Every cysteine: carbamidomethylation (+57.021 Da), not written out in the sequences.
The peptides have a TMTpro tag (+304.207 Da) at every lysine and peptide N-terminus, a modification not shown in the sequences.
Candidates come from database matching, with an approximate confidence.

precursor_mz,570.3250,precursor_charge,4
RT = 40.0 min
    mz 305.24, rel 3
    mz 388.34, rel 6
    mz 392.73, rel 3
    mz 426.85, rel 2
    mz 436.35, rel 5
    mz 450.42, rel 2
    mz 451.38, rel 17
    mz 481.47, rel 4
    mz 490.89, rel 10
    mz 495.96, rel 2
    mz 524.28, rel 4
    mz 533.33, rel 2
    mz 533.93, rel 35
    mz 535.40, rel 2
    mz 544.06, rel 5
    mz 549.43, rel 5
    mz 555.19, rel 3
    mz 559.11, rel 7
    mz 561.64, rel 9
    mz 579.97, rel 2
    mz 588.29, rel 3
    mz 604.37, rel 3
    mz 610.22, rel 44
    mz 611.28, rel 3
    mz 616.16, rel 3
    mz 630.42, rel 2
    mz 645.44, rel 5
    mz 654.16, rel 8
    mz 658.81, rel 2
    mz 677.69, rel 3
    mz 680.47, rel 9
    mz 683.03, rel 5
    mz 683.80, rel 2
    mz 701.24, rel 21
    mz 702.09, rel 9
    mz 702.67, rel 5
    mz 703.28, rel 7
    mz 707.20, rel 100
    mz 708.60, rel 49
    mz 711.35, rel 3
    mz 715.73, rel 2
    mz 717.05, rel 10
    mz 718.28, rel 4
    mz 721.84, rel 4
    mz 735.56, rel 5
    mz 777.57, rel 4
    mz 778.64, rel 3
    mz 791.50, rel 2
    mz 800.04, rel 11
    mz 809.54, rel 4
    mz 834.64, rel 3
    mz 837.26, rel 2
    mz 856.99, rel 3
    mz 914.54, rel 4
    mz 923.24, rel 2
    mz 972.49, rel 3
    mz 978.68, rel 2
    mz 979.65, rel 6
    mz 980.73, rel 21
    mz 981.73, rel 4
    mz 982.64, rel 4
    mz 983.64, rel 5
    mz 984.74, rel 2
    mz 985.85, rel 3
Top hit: RKNPAMYENDK (good, 95%)
Precursor error: -0.5 ppm
Explained intensity: 29%
Backbone bonds with an ion: 5 of 10
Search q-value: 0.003
Protein: Cytochrome b-c1 complex subunit 8 (Uqcrq, Q9CQ69)
Identified fragments: y1 451.38; y3 680.47; y4 809.54; y5 972.49; b7^2 735.56; b7^3 490.89; b8^2 800.04; b8^3 533.93; b9^2 856.99; b10^2 914.54; b10^3 610.22; a3 979.65

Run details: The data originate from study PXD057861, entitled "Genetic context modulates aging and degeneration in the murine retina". In terms of species, the sample is from Mus musculus. Experimental condition: material: retina; mixed conditions: nine mouse strains at 4, 12 and 18 months, both sexes, plus pooled carrier channel. Digested with trypsin. MS/MS on Orbitrap Eclipse, fragmentation by CID. Expect fragment mass errors of up to 0.5 m/z.